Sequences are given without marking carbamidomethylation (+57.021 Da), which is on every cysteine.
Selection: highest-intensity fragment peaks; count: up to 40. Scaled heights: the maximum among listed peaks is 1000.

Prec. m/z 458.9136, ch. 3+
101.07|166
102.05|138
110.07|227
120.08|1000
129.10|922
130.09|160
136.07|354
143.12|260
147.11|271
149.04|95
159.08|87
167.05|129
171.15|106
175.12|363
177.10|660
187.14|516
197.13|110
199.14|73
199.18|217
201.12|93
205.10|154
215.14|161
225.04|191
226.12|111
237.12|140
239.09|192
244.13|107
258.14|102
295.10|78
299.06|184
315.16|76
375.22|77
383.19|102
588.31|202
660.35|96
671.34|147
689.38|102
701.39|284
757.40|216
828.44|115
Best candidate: GFVDKAPADVVEK, 0.99
PTMs: none; Theoretical neutral mass: 1373.7191 Da; Precursor mass error: -0.1 ppm; Share of listed intensity explained: 47%; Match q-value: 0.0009; Protein: valine--tRNA ligase (PHATRDRAFT_21513, B7G3Y1); Residues: 999-1011; Protein's organism: Phaeodactylum tricornutum; Measured neutral mass: 1373.719 Da; Stretches of unproven order: G1-F2, V3-K5, A8-V10, V11-E12
What each peak is:
147.11: y1 +K
375.22: y3 +VE
660.35: y6 +ADV
757.40: y7 +P
828.44: y8 +A
205.10: b2 +GF
129.10: y1-H2O
130.09: y1-NH3
258.14: y2-H2O
177.10: a2
315.16: int. DKA
383.19: int. PADV
102.05: immonium E
120.08: immonium F

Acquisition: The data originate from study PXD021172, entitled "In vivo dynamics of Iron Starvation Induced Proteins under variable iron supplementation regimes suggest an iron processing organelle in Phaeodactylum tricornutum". Taxon: Phaeodactylum tricornutum. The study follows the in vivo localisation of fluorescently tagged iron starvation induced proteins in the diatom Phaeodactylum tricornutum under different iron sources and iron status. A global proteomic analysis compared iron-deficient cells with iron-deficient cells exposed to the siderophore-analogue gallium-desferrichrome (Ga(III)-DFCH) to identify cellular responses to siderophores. Conditions of this sample: material: cells. Peptides were generated by digestion with trypsin. Mass spectrometer used: Q Exactive Plus.